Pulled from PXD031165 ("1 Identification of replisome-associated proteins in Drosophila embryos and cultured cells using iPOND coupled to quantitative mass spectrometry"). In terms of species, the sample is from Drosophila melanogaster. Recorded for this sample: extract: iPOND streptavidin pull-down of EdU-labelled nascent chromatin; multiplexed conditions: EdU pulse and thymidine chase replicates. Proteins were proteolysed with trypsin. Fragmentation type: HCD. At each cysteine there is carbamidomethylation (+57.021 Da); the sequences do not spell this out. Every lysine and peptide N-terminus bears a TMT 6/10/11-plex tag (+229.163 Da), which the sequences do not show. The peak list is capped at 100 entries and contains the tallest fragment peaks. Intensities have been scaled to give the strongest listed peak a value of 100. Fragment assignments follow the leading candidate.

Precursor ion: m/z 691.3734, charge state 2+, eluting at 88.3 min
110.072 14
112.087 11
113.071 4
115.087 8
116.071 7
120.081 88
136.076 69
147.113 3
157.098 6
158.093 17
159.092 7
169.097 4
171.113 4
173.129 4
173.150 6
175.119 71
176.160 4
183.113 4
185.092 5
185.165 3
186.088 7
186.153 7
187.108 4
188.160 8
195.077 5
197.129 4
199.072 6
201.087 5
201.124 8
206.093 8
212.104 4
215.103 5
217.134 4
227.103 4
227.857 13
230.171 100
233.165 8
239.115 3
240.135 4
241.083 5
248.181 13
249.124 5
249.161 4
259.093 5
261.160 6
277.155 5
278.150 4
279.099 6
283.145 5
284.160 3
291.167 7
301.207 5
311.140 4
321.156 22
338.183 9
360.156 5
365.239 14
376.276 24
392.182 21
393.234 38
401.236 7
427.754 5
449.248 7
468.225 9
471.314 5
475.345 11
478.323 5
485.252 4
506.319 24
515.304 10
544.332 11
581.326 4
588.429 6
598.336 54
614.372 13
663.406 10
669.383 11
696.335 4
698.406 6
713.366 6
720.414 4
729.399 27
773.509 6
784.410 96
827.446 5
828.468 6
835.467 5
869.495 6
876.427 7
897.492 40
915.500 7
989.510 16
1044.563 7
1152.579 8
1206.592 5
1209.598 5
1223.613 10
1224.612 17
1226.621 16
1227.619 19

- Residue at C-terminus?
  Residue: arginine (R).

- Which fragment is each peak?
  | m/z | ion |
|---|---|
| 112.087 | immonium R-NH3 |
| 120.081 | immonium F |
| 136.076 | immonium Y |
| 158.093 | y1-NH3 |
| 175.119 | y1 |
| 230.171 | intact tag |
| 233.165 | int. LF-CO |
| 249.161 | int. IY-CO |
| 261.160 | int. LF |
| 277.155 | int. IY |
| 279.099 | int. YD |
| 283.145 | int. FY-CO |
| 311.140 | int. FY |
| 321.156 | y2-NH3 |
| 338.183 | y2 |
| 365.239 | a1 |
| 392.182 | int. IYD |
| 393.234 | b1 |
| 468.225 | y3-NH3 |
| 478.323 | a2 |
| 485.252 | y3 |
| 506.319 | b2 |
| 598.336 | y4 |
| 669.383 | b3 |
| 696.335 | y5-NH3 |
| 713.366 | y5 |
| 784.410 | b4 |
| 869.495 | a5 |
| 876.427 | y6 |
| 897.492 | b5 |
| 989.510 | y7 |
| 1044.563 | b6 |

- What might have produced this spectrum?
  YIYDLFYR (confidence 99%)